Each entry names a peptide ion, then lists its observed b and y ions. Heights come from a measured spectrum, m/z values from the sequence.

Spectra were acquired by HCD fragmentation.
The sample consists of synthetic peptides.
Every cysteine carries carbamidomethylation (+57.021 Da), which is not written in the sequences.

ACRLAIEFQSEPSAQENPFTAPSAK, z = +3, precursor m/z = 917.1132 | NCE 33
(147.113 : 8) [y1]
(218.150 : 7) [y2]
(305.182 : 9) [y3]
(388.176 : 11) [b3]
(402.235 : 100) [y4]
(407.716 : 8) [b7^2+]
(409.724 : 5) [y8^2+]
(473.272 : 37) [y5]
(481.250 : 4) [b8^2+]
(501.260 : 7) [b4]
(531.267 : 4) [y10^2+]
(545.279 : 3) [b9^2+]
(572.297 : 21) [b5]
(574.320 : 26) [y6]
(685.381 : 33) [b6]
(721.388 : 10) [y7]
(722.857 : 16) [y14^2+]
(814.424 : 68) [b7]
(818.441 : 64) [y8]
(932.484 : 24) [y9]
(961.492 : 27) [b8]
(1061.526 : 27) [y10]
(1089.551 : 19) [b9]
(1176.583 : 10) [b10]
(1189.585 : 12) [y11]
(1260.622 : 10) [y12]
(1305.626 : 51) [b11]
(1347.654 : 5) [y13]
(1444.707 : 32) [y14]
(1560.748 : 6) [b14]

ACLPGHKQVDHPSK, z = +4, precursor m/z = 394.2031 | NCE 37
(147.113 : 28) [y1]
(166.102 : 9) [y3^2+]
(232.075 : 40) [b2]
(234.145 : 60) [y2]
(234.632 : 3) [y4^2+]
(292.145 : 32) [y5^2+]
(331.198 : 100) [y3]
(359.193 : 8) [y9^3+]
(410.551 : 4) [y11^3+]
(468.257 : 20) [y4]
(469.756 : 2) [y8^2+]
(538.286 : 10) [y9^2+]
(566.797 : 7) [y10^2+]
(583.283 : 8) [y5]
(615.323 : 9) [y11^2+]
(682.352 : 10) [y6]
(810.410 : 12) [y7]
(938.505 : 16) [y8]
(1132.586 : 2) [y10]

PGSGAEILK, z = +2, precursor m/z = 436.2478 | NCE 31
(147.113 : 46) [y1]
(155.081 : 34) [b2]
(242.114 : 8) [b3]
(260.197 : 23) [y2]
(299.135 : 4) [b4]
(370.172 : 6) [b5]
(373.281 : 11) [y3]
(499.215 : 33) [b6]
(502.324 : 6) [y4]
(573.361 : 19) [y5]
(612.299 : 22) [b7]
(630.382 : 14) [y6]
(717.414 : 38) [y7]
(725.383 : 5) [b8]
(774.436 : 100) [y8]

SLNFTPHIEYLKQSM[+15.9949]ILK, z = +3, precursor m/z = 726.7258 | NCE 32
(147.113 : 40) [y1]
(201.123 : 73) [b2]
(260.197 : 18) [y2]
(315.166 : 31) [b3]
(373.281 : 5) [y3]
(432.255 : 4) [y7^2+]
(462.235 : 9) [b4]
(520.316 : 3) [y4]
(563.282 : 7) [b5]
(607.348 : 15) [y5]
(660.335 : 6) [b6]
(691.392 : 7) [y11^2+]
(735.407 : 27) [y6]
(759.921 : 36) [y12^2+]
(786.414 : 4) [b13^2+]
(808.447 : 100) [y13^2+]
(858.971 : 24) [y14^2+]
(863.502 : 14) [y7]
(932.505 : 18) [y15^2+]
(989.527 : 36) [y16^2+]
(1039.521 : 4) [b9]
(1139.649 : 10) [y9]
(1268.692 : 19) [y10]
(1315.668 : 5) [b11]
(1381.776 : 13) [y11]
(1615.888 : 5) [y13]

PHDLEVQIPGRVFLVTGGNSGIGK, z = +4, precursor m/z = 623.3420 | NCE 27
(147.113 : 3) [y1]
(204.134 : 8) [y2]
(235.119 : 7) [b2]
(288.161 : 1) [y6^2+]
(296.640 : 1) [b5^2+]
(317.218 : 2) [y3]
(345.182 : 4) [y8^2+]
(346.174 : 8) [b6^2+]
(350.146 : 3) [b3]
(374.240 : 4) [y4]
(395.706 : 33) [y9^2+]
(410.203 : 31) [b7^2+]
(445.241 : 4) [y10^2+]
(461.272 : 5) [y5]
(463.230 : 2) [b4]
(466.745 : 9) [b8^2+]
(496.937 : 2) [b13^3+]
(520.295 : 7) [y16^3+]
(534.631 : 1) [b14^3+]
(575.315 : 6) [y6]
(575.317 : 6) [y12^2+]
(592.273 : 19) [b5]
(601.337 : 6) [b16^3+]
(621.833 : 2) [b11^2+]
(632.336 : 18) [y7]
(671.367 : 9) [b12^2+]
(677.365 : 1) [b19^3+]
(689.358 : 50) [y8]
(691.341 : 19) [b6]
(706.376 : 4) [b20^3+]
(725.383 : 2) [b21^3+]
(731.412 : 4) [y15^2+]
(744.902 : 29) [b13^2+]
(779.939 : 100) [y16^2+]
(790.405 : 57) [y9]
(798.436 : 1) [y23^3+]
(801.444 : 73) [b14^2+]
(819.400 : 41) [b7]
(836.481 : 11) [y17^2+]
(850.978 : 29) [b15^2+]
(889.474 : 5) [y10]
(900.510 : 4) [y18^2+]
(901.502 : 2) [b16^2+]
(932.484 : 11) [b8]

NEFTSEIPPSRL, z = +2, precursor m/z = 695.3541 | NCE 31
(132.102 : 2) [y1]
(244.093 : 24) [b2]
(288.203 : 1) [y2]
(391.161 : 16) [b3]
(472.288 : 5) [y4]
(492.209 : 6) [b4]
(569.341 : 100) [y5]
(682.425 : 17) [y6]
(708.284 : 3) [b6]
(811.467 : 11) [y7]
(821.368 : 1) [b7]
(898.499 : 26) [y8]
(999.547 : 28) [y9]
(1146.615 : 18) [y10]